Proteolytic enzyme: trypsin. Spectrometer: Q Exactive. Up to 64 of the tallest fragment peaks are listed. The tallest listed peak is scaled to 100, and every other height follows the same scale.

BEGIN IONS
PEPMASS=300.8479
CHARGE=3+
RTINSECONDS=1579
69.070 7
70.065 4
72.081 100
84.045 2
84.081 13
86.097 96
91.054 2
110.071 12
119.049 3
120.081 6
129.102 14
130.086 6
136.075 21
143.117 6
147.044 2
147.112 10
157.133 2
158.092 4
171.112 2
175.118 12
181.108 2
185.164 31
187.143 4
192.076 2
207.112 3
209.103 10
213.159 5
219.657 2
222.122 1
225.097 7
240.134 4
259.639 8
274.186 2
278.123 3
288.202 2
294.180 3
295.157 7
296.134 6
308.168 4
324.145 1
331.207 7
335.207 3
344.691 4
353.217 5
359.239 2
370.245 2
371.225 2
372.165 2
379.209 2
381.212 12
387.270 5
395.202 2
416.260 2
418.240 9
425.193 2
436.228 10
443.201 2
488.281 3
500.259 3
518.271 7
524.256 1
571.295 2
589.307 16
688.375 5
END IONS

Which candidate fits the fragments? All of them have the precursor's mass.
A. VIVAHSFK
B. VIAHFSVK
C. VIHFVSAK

Answer: A (VIVAHSFK). Matched b and y ions: 10 for A, 4 for B and 4 for C.

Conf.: secure, 99%
Peak annotations:
ion	m/z
imm V	72.081
imm L/I	86.097
a2	185.164
y5	589.307
y1-H2O	129.102
imm K-NH3	84.081
imm H	110.071
y3	381.212
int AH	209.103
y1	147.112
y4²⁺	259.639
y4	518.271
y5²⁺	295.157
int HS	225.097
int VA-CO	143.117
y1-NH3	130.086
int AHS	296.134
imm F	120.081
y6	688.375
b2	213.159
int VAH	308.168
y6²⁺	344.691
y2	294.180
int AHS-H2O	278.123
y4-H2O	500.259
int VAHS	395.202
y5-H2O	571.295
int VA	171.112
int HSF	372.165
int AH-CO	181.108
int AHSF	443.201